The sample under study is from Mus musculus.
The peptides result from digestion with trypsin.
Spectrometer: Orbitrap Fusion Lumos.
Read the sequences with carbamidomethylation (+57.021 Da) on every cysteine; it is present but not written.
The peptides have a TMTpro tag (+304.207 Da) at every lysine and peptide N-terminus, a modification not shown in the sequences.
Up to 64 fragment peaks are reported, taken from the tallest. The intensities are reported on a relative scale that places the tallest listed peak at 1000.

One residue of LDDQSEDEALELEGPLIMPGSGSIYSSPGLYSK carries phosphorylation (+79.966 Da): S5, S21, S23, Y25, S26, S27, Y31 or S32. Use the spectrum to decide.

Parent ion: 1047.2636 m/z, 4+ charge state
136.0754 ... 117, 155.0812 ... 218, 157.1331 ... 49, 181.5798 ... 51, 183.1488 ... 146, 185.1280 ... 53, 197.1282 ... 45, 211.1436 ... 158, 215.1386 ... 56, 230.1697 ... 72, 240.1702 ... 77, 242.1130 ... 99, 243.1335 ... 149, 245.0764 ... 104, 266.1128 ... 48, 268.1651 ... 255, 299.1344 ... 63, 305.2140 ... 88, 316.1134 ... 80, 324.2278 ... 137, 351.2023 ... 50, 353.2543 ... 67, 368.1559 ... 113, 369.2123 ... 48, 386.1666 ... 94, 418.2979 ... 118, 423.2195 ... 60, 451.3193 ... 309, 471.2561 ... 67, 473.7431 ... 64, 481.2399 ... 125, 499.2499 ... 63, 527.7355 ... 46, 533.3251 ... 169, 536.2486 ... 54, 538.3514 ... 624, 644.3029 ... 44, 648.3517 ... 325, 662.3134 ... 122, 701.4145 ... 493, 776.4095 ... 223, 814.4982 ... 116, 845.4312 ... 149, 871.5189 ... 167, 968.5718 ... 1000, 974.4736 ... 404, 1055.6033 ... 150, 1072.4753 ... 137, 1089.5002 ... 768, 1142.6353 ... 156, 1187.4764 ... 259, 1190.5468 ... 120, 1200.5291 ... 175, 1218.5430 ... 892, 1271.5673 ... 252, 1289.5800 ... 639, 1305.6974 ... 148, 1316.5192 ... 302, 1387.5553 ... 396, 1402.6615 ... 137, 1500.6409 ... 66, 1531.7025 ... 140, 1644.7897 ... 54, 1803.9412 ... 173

S5 is the site: LDDQS[Phospho]EDEALELEGPLIMPGSGSIYSSPGLYSK. Putting the modification on S5 matches b7 at 1187.4764, b8 at 1316.5192 and b9 at 1387.5553; putting it on S21 does not. b7 at 1187.4764, b8 at 1316.5192 and b9 at 1387.5553: consistent with S5, not with S23. S5 fits b7 at 1187.4764, b8 at 1316.5192 and b9 at 1387.5553; the alternative, Y25, fails to.

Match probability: 99%
Explained peaks: {"imm(Y)": 136.0754, "int GP": 155.0812, "int AL-CO": 157.1331, "int PL-CO": 183.1488, "int AL": 185.1280, "int PL": 211.1436, "int LE-CO": 215.1386, "int PGS": 242.1130, "int LE": 243.1335, "int ED": 245.0764, "int GPL": 268.1651, "int PGSG": 299.1344, "intact tag": 305.2140, "int DEA": 316.1134, "int PLI": 324.2278, "int PGSGS": 386.1666, "b1": 418.2979, "y1": 451.3193, "int PGSGSI": 499.2499, "b2": 533.3251, "y2": 538.3514, "b3": 648.3517, "y3": 701.4145, "b4": 776.4095, "y4": 814.4982, "b5-H3PO4": 845.4312, "y5": 871.5189, "y6": 968.5718, "b6-H3PO4": 974.4736, "y7": 1055.6033, "b7-H3PO4": 1089.5002, "y8": 1142.6353, "b7": 1187.4764, "b8-H3PO4": 1218.5430, "b9-H3PO4": 1289.5800, "y9": 1305.6974, "b8": 1316.5192, "b9": 1387.5553, "b10-H3PO4": 1402.6615, "b10": 1500.6409, "b11-H3PO4": 1531.7025, "b12-H3PO4": 1644.7897, "y15": 1803.9412}